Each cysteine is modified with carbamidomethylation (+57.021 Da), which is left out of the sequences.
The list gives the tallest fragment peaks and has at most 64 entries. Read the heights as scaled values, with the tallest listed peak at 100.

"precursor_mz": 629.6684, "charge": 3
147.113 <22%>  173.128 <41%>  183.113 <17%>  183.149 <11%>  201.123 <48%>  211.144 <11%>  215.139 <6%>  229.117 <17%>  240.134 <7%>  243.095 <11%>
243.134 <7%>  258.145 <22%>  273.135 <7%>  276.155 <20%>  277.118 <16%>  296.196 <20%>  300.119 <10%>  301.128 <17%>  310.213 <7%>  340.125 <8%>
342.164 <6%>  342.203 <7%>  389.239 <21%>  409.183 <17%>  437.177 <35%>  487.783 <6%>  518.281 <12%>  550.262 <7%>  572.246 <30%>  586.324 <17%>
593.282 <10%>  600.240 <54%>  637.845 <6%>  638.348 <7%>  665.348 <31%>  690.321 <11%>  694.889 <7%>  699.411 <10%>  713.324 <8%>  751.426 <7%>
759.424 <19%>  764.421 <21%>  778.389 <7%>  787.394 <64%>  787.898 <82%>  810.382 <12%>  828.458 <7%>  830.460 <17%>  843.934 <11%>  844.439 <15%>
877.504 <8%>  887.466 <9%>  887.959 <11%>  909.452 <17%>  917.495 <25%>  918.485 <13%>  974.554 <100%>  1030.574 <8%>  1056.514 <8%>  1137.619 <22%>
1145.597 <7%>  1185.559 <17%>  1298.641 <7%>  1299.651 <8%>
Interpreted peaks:
mz,ion
147.113,y1 +K
276.155,y2 +E
389.239,y3 +I
518.281,y4 +E
665.348,y5 +F
764.421,y6 +V
877.504,y7 +L
974.554,y8 +P
487.783,y8 2+
1137.619,y9 +Y
637.845,y10 2+ +H
787.394,y13 2+ +PSD
843.934,y14 2+ +L
887.466,y15 2+ +S
201.123,b2 +LS
258.145,y2-H2O
778.389,y13-H2O 2+
183.113,b2-H2O
296.196,b3-H2O
173.128,a2
183.149,int(LP-CO)
211.144,int(LP)
215.139,int(EI-CO)
243.134,int(EI)
273.135,int(HY-CO)
277.118,int(FE)
300.119,int(PSD)
301.128,int(HY)
310.213,int(PLV)
340.125,int(SDH)
437.177,int(PSDH)
586.324,int(PLVFE)
600.240,int(PSDHY)
699.411,int(PLVFEI)
638.348,y10 2+ isotope
787.898,y13 2+ isotope
844.439,y14 2+ isotope
First choice: LSLPSDHYPLVFEIEK
How sure: 99%
Alternatives: -
PTMs: none
Elemental formula: C89H135N19O26
Monoisotopic mass: 1885.9826 Da
Error: +0.4 ppm
Explained intensity: 72%
Bond coverage: 13 of 15
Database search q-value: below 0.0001
Species: Bdellovibrio bacteriovorus
Measured neutral mass: 1885.983 Da
Residues whose order the peaks leave open: P4-D6

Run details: Sample details: organism: Bdellovibrio bacteriovorus; material: cells; extract: whole cell extract; method: Q Exactive, HCD, 120 min gradient. Peptides were produced with trypsin as the protease. Spectra were acquired by HCD fragmentation.